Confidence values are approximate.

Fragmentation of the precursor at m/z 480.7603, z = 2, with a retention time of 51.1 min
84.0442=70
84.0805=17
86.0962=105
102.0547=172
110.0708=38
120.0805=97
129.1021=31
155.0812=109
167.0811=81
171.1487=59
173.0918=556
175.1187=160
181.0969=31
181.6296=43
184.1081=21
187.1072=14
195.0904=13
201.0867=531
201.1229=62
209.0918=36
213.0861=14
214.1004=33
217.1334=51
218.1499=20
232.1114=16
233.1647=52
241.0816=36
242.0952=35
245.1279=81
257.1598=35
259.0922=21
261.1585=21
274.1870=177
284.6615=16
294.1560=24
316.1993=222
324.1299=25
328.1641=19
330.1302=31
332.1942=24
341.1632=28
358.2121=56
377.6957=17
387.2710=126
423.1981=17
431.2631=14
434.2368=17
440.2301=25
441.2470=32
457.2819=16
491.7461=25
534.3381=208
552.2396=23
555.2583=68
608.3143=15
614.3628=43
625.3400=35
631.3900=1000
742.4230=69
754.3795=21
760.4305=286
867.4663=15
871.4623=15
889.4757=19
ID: AEEPFIVR (prob. 99%)
Modified residues: none | Calculated monoisotopic mass: 959.5076 Da | Share of listed intensity explained: 79% | Cleavages seen: 7 of 7 | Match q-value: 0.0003 | Measured neutral mass: 959.506 Da
Identified fragments:
y5 631.39
a2 173.09
b2 201.09
y6 760.43
y5^2 316.20
y4 534.34
y2 274.19
imm E 102.05
y1 175.12
y3 387.27
imm L/I 86.10
imm F 120.08
PF internal 245.13
imm E-18 84.04
y6-18 742.42
PFI internal 358.21
FI-28 internal 233.16
PF-28 internal 217.13
y5-17 614.36
EE-18 internal 241.08
y2-17 257.16
b3 330.13
EE internal 259.09
FI internal 261.16
y7 889.48
PFIV internal 457.28
y7-18 871.46
Further peaks fit a co-eluting peptide: QMVVDIEGHVNKA, 3+, precursor 480.58. Ions: y2 218.15, y3 332.19, y4 431.26, y6 625.34, y7 754.38, y8 867.47

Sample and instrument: Species: Arabidopsis thaliana. The sample: genotype: DCS2 overexpression (YFP tag); treatment: immunoprecipitation bait DCS2 (YFP tag). Protein digestion was performed with trypsin. Tandem mass spectra were obtained on Orbitrap Fusion by means of HCD fragmentation.